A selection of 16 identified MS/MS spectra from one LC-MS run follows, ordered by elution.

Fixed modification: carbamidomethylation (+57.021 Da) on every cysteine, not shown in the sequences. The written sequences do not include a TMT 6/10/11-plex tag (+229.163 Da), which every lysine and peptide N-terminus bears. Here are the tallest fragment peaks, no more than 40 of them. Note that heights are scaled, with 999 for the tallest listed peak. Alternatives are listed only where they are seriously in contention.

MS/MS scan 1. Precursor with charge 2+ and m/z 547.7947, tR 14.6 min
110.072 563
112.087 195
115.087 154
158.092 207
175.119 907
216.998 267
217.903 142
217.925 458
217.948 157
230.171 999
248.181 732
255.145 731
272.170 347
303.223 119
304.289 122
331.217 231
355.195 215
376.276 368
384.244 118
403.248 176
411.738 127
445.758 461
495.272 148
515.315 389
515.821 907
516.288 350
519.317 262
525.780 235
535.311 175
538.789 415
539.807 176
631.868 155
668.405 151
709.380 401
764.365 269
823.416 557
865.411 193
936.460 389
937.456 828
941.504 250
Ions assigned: 175.119 -> y1, 272.170 -> y2, 764.365 -> y7, 331.217 -> b1, 535.311 -> b3, 709.380 -> b5, 823.416 -> b6, 158.092 -> y1-NH3, 255.145 -> y2-NH3, 303.223 -> a1, 538.789 -> prec-H2O(2+), 112.087 -> immonium R-NH3, 230.171 -> tag ion
Proposed peptide: TGFSSNPR - firm, 99%
Chemical formula: C44[13C]4H76N13[15N]O15
Calculated mass: 1093.5719 Da
Backbone bonds with an ion: 5 of 7
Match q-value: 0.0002
Residues whose order the peaks leave open: G2-F3

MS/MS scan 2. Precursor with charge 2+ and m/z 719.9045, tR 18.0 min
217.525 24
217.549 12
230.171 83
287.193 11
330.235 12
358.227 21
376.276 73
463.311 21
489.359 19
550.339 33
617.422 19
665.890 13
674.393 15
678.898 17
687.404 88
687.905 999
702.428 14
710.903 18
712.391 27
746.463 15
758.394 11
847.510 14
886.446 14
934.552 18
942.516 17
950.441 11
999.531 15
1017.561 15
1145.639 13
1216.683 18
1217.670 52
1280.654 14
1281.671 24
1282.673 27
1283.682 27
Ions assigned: 376.276 -> y1, 489.359 -> y2, 617.422 -> y3, 746.463 -> y4, 847.510 -> y5, 934.552 -> y6, 287.193 -> b1, 358.227 -> b2, 950.441 -> b7, 758.394 -> b6-CH4SO, 886.446 -> b7-CH4SO, 999.531 -> b8-CH4SO, 330.235 -> a2, 687.905 -> prec-CH4SO(2+), 710.903 -> prec-H2O(2+), 230.171 -> tag ion
Proposed peptide: GAM[Oxidation]STEQIK - good, 90%
Chemical formula: C55[13C]8H109N13[15N]2O20S
Calculated mass: 1437.7903 Da
Backbone bonds with an ion: 8 of 8
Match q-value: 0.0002
Residues whose order the peaks leave open: none

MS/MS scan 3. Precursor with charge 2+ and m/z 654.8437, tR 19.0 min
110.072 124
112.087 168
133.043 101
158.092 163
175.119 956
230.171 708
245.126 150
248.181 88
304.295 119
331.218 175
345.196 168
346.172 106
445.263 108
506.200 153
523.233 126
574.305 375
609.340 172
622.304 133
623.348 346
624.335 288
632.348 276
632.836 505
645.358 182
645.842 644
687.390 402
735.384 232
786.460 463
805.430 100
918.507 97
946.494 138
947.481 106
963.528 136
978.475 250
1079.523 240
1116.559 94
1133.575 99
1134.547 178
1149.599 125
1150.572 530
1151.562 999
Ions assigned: 175.119 -> y1, 523.233 -> y4, 622.304 -> y5, 735.384 -> y6, 978.475 -> y8, 331.218 -> b1, 445.263 -> b2, 574.305 -> b3, 687.390 -> b4, 786.460 -> b5, 946.494 -> b6, 158.092 -> y1-NH3, 245.126 -> y2-NH3, 346.172 -> y3-NH3, 506.200 -> y4-NH3, 1116.559 -> b8-H2O, 645.842 -> prec-H2O(2+), 112.087 -> immonium R-NH3, 133.043 -> immonium C(cam), 230.171 -> tag ion
Proposed peptide: TNELVCTSR - firm, 99%
Chemical formula: C50[13C]4H94N15[15N]O19S
Calculated mass: 1307.6706 Da
Backbone bonds with an ion: 7 of 8
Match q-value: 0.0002
Residues whose order the peaks leave open: T7-S8

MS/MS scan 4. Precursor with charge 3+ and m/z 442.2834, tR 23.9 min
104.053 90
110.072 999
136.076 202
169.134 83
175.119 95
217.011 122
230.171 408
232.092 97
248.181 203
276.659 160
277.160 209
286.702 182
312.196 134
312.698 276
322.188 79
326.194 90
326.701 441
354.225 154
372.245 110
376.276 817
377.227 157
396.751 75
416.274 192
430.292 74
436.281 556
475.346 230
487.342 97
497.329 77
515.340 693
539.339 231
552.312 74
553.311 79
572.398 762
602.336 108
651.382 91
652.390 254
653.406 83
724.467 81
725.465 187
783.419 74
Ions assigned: 376.276 -> y1, 475.346 -> y2, 572.398 -> y3, 286.702 -> y3(2+), 416.274 -> b2, 515.340 -> b3, 652.390 -> b4, 326.701 -> b4(2+), 377.227 -> b5(2+), 396.751 -> y5-H2O(2+), 497.329 -> b3-H2O, 487.342 -> a3, 436.281 -> prec-H2O(3+), 110.072 -> immonium H, 230.171 -> tag ion
Proposed peptide: VSVHTPVK - firm, 99%
Chemical formula: C55[13C]8H107N13[15N]2O15
Calculated mass: 1323.8280 Da
Backbone bonds with an ion: 6 of 7
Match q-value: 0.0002
Residues whose order the peaks leave open: V1-S2

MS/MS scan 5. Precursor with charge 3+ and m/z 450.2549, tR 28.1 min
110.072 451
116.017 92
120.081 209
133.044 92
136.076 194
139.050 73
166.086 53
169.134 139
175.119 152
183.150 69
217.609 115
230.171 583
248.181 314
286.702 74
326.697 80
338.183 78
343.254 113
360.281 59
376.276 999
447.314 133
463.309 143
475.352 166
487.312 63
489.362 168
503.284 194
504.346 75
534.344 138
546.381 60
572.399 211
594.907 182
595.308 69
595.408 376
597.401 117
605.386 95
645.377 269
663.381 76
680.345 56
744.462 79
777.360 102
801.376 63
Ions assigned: 376.276 -> y1, 475.352 -> y2, 572.399 -> y3, 286.702 -> y3(2+), 343.254 -> b1, 503.284 -> b2, 777.360 -> b4, 133.044 -> immonium C(cam), 230.171 -> tag ion
Proposed peptide: LCCNPVK - firm, 98%
Chemical formula: C52[13C]8H103N13[15N]2O15S2
Calculated mass: 1347.7409 Da
Backbone bonds with an ion: 5 of 6
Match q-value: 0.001
Residues whose order the peaks leave open: C3-N4

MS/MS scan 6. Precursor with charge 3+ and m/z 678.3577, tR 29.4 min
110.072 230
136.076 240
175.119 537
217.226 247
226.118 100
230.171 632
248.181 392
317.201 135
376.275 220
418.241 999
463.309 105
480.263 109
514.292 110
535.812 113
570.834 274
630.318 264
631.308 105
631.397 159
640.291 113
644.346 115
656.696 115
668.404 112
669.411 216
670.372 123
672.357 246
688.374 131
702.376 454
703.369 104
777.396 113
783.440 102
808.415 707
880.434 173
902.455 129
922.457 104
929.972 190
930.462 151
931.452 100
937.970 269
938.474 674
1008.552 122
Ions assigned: 175.119 -> y1, 418.241 -> y4, 630.318 -> y6, 777.396 -> y12(2+), 317.201 -> b1, 480.263 -> b2, 640.291 -> b3, 702.376 -> b8(2+), 808.415 -> b10(2+), 880.434 -> b12(2+), 929.972 -> b13(2+), 688.374 -> y11-H2O(2+), 672.357 -> prec-H2O(3+), 136.076 -> immonium Y, 230.171 -> tag ion
Proposed peptide: SYCFTASKPDGSVR - firm, 99%
Chemical formula: C83[13C]8H143N21[15N]2O27S
Calculated mass: 2032.0454 Da
Backbone bonds with an ion: 7 of 13
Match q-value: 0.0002
Residues whose order the peaks leave open: F4-K8, P9-D10, G11-S12

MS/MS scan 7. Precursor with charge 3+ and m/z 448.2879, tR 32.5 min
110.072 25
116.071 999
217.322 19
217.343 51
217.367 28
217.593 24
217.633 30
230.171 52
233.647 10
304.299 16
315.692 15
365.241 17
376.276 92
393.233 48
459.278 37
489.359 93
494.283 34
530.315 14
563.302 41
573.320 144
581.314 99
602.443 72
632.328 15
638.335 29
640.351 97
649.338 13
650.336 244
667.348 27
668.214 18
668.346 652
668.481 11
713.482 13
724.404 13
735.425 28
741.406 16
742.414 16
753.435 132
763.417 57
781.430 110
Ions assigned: 376.276 -> y1, 489.359 -> y2, 602.443 -> y3, 459.278 -> b3, 573.320 -> b4, 741.406 -> b6, 230.171 -> tag ion
Proposed peptide: SAANPALLK - good, 90%
Chemical formula: C55[13C]8H109N13[15N]2O16
Calculated mass: 1341.8386 Da
Backbone bonds with an ion: 5 of 8
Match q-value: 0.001
Residues whose order the peaks leave open: S1-A3, P5-A6

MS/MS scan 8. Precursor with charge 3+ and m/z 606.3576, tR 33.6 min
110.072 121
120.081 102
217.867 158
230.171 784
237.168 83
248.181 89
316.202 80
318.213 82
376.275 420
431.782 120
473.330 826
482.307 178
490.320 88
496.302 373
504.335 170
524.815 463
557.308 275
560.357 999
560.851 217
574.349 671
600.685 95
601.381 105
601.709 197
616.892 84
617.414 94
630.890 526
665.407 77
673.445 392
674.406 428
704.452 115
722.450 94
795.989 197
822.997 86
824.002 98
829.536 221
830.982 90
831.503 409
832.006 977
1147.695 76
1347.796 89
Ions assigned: 376.275 -> y1, 504.335 -> y2, 617.414 -> y3, 704.452 -> y4, 557.308 -> b7(2+), 600.685 -> prec-NH3(3+), 230.171 -> tag ion
Proposed peptide: RIEELQDSLQK - good, 90%
Chemical formula: C73[13C]8H139N19[15N]2O25
Calculated mass: 1816.0460 Da
Backbone bonds with an ion: 4 of 10
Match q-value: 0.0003
Residues whose order the peaks leave open: R1-D7

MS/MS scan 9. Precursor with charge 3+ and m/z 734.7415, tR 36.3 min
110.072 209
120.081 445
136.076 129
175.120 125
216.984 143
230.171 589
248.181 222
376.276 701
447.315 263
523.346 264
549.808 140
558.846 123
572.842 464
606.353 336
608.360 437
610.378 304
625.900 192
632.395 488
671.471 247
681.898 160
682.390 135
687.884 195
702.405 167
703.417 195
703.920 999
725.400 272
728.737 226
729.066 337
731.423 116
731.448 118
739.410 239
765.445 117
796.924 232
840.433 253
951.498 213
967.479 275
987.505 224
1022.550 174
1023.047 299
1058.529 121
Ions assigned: 376.276 -> y1, 523.346 -> y2, 610.378 -> y3, 725.400 -> y4, 840.433 -> y5, 987.505 -> y6, 1058.529 -> y7, 572.842 -> b6(2+), 608.360 -> b7(2+), 681.898 -> b8(2+), 739.410 -> b9(2+), 796.924 -> b10(2+), 728.737 -> prec-H2O(3+), 729.066 -> prec-NH3(3+), 120.081 -> immonium F, 230.171 -> tag ion
Proposed peptide: KLSNNEAFDDSFK - firm, 99%
Chemical formula: C90[13C]12H159N20[15N]3O30
Calculated mass: 2201.1937 Da
Backbone bonds with an ion: 7 of 12
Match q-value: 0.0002
Residues whose order the peaks leave open: K1-E6

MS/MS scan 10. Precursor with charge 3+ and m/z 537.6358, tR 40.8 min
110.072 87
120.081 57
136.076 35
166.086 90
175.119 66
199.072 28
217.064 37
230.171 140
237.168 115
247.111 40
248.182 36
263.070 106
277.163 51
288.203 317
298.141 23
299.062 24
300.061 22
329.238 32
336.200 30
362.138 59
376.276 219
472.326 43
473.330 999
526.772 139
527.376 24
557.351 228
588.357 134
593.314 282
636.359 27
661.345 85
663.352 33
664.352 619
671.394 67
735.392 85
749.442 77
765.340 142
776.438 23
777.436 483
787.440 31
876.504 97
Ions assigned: 376.276 -> y1, 473.330 -> y2, 237.168 -> y2(2+), 588.357 -> y3, 735.392 -> y4, 593.314 -> b3, 664.352 -> b4, 777.436 -> b5, 876.504 -> b6, 671.394 -> y4-CH4SO, 636.359 -> a4, 749.442 -> a5, 247.111 -> int(VM[Oxidation]), 263.070 -> int(M[Oxidation]D), 362.138 -> int(VM[Oxidation]D), 120.081 -> immonium F, 230.171 -> tag ion
Proposed peptide: TFDAIVM[Oxidation]DPK - firm, 99%
Chemical formula: C67[13C]8H121N13[15N]2O21S
Calculated mass: 1609.8791 Da
Backbone bonds with an ion: 7 of 9
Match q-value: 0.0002
Residues whose order the peaks leave open: T1-D3

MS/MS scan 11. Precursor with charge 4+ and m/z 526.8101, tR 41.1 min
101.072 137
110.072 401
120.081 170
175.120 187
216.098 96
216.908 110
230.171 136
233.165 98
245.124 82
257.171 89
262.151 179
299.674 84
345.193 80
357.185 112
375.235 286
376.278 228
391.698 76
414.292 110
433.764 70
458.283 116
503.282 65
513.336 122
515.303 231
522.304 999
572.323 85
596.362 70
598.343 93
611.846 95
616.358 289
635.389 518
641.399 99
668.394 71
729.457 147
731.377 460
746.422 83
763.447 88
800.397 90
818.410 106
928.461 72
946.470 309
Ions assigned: 376.278 -> y1, 513.336 -> y2, 257.171 -> y2(2+), 641.399 -> y4, 503.282 -> b2, 616.358 -> b3, 729.457 -> b4, 433.764 -> b5(2+), 611.846 -> b8(2+), 668.394 -> b9(2+), 522.304 -> prec-H2O(4+), 101.072 -> immonium Q, 110.072 -> immonium H, 230.171 -> tag ion
Proposed peptide: LCLIHIENIQGAHK - firm, 99%
Chemical formula: C88[13C]8H160N24[15N]2O24S
Calculated mass: 2103.2029 Da
Backbone bonds with an ion: 9 of 13
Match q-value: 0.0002
Residues whose order the peaks leave open: L1-C2, I6-N8, G11-A12

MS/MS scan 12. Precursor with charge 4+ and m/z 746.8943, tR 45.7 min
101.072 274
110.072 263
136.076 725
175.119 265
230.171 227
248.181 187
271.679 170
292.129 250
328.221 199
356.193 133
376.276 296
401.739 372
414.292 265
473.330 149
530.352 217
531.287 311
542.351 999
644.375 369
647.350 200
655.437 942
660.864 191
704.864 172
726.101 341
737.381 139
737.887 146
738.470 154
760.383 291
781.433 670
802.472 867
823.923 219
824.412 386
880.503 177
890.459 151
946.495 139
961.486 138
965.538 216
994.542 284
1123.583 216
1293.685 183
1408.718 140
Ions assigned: 175.119 -> y1, 531.287 -> y4, 644.375 -> y5, 781.433 -> y6, 880.503 -> y7, 994.542 -> y8, 1123.583 -> y9, 1293.685 -> y11, 647.350 -> y11(2+), 1408.718 -> y12, 704.864 -> y12(2+), 946.495 -> y16(2+), 414.292 -> b2, 542.351 -> b3, 655.437 -> b4, 802.472 -> b5, 965.538 -> b6, 760.383 -> y13-NH3(2+), 823.923 -> y14-H2O(2+), 824.412 -> y14-NH3(2+), 738.470 -> b5-CH4SO, 292.129 -> int(YQ), 356.193 -> int(QNL), 101.072 -> immonium Q, 110.072 -> immonium H, 136.076 -> immonium Y, 230.171 -> tag ion
Proposed peptide: AIQIM[Oxidation]YQNLQQDGLENVHLEQVR - firm, 99%
Chemical formula: C126[13C]4H211N36[15N]O41S
Calculated mass: 2983.5388 Da
Backbone bonds with an ion: 15 of 22
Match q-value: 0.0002
Residues whose order the peaks leave open: A1-I2, N8-Q11, G13-L14, E20-V22

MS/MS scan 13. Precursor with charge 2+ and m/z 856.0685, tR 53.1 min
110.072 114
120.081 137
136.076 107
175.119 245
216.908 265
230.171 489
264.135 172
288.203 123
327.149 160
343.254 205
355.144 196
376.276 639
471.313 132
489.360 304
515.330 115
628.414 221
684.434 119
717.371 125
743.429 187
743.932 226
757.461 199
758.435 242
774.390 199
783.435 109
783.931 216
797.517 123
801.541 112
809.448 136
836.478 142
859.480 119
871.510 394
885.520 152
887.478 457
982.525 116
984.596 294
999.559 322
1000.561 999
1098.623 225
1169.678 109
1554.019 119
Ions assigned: 376.276 -> y1, 489.360 -> y2, 801.541 -> y5, 343.254 -> b1, 471.313 -> b2, 230.171 -> tag ion
Proposed peptide: LQGGVLLAQILK - firm, 99%
Chemical formula: C74[13C]8H145N17[15N]2O19
Calculated mass: 1710.1173 Da
Backbone bonds with an ion: 5 of 11
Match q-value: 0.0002
Residues whose order the peaks leave open: G3-L7, A8-I10

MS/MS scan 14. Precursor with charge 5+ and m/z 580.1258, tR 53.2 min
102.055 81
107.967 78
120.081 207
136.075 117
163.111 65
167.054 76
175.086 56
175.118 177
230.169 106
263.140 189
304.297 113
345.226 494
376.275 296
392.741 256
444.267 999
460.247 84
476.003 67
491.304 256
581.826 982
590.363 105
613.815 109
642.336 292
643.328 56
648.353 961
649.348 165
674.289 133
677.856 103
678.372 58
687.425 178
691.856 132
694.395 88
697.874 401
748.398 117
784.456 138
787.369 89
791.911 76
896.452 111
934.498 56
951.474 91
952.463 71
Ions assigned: 376.275 -> y1, 491.304 -> y2, 590.363 -> y3, 687.425 -> y4, 392.741 -> y5(2+), 613.815 -> b9(2+), 642.336 -> b10(2+), 691.856 -> b11(2+), 748.398 -> b12(2+), 102.055 -> immonium E, 120.081 -> immonium F, 230.169 -> tag ion
Proposed peptide: FHGILDQGEGVLIIFDEPPVDK - good, 90%
Chemical formula: C129[13C]8H212N28[15N]2O38
Calculated mass: 2895.5788 Da
Backbone bonds with an ion: 9 of 21
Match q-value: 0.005
Residues whose order the peaks leave open: F1-E9, I13-E17

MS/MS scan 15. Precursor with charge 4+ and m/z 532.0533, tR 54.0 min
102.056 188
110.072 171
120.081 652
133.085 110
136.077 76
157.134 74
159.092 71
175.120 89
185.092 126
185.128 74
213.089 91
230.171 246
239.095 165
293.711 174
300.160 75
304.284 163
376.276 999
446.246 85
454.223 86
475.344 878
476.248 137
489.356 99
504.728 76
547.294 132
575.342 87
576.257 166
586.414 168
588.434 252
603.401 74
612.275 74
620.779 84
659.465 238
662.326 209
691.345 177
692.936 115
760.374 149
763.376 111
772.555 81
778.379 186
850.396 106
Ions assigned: 376.276 -> y1, 475.344 -> y2, 588.434 -> y3, 659.465 -> y4, 772.555 -> y5, 446.246 -> b2, 547.294 -> b3, 691.345 -> b5, 778.379 -> b6, 760.374 -> b6-H2O, 157.134 -> int(AL-CO), 185.128 -> int(AL), 102.056 -> immonium E, 120.081 -> immonium F, 230.171 -> tag ion
Proposed peptide: SETSGSFEDALLAIVK - firm, 99%
Chemical formula: C89[13C]8H159N19[15N]2O31
Calculated mass: 2124.1720 Da
Backbone bonds with an ion: 9 of 15
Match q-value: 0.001
Residues whose order the peaks leave open: S1-E2, S4-G5, F7-L11

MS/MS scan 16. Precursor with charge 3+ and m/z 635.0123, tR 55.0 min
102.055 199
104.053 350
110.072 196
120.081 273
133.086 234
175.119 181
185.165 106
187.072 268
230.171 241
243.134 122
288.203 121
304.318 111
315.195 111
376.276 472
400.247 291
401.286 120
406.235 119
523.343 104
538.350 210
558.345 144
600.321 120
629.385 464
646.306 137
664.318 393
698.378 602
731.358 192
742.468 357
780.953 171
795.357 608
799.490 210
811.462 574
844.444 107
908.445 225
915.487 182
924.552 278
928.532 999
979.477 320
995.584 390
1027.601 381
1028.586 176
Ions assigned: 175.119 -> y1, 288.203 -> y2, 401.286 -> y3, 538.350 -> y4, 698.378 -> y5, 811.462 -> y6, 406.235 -> y6(2+), 924.552 -> y7, 995.584 -> y8, 664.318 -> b4, 795.357 -> b5, 908.445 -> b6, 979.477 -> b7, 600.321 -> b4-CH4SO, 646.306 -> b4-H2O, 731.358 -> b5-CH4SO, 844.444 -> b6-CH4SO, 915.487 -> b7-CH4SO, 102.055 -> immonium E, 104.053 -> immonium M, 110.072 -> immonium H, 230.171 -> tag ion
Proposed peptide: M[Oxidation]AESMLAILCHILR - firm, 99%
Chemical formula: C79[13C]4H144N21[15N]O22S3
Calculated mass: 1902.0092 Da
Backbone bonds with an ion: 10 of 13
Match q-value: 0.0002
Residues whose order the peaks leave open: M1-S4

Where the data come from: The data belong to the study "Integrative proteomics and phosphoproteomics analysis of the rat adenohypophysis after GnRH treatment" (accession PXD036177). Sampled organism(s): Rattus norvegicus. Experimental condition: material: adenohypophysis; multiplexed conditions: negative control and GnRH (gonadorelin) treated. Proteolytic enzyme: trypsin. Mass spectrometer: Q Exactive HF. Fragmentation method: HCD.